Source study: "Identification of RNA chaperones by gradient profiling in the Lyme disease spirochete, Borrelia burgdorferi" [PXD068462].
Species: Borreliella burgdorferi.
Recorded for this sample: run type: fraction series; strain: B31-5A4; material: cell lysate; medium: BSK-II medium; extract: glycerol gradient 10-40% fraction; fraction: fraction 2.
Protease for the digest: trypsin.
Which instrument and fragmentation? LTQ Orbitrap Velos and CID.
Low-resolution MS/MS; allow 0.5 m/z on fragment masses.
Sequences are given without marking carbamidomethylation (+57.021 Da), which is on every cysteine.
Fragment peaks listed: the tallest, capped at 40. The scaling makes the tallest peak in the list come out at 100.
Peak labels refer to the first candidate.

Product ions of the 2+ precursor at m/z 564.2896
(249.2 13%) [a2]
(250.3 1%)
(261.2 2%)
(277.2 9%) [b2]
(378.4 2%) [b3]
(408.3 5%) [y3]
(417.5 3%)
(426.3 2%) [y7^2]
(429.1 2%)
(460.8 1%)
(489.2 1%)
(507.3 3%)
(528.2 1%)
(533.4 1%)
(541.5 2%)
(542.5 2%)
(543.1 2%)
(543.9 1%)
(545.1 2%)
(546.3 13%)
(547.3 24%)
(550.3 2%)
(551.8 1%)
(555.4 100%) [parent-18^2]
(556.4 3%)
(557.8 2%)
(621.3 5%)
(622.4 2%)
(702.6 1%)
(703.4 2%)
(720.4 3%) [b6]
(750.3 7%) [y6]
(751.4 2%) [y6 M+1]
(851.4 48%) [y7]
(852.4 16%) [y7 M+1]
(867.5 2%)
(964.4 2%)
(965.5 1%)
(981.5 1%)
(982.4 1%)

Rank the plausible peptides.
YLTENVFNK (prob. 0.99)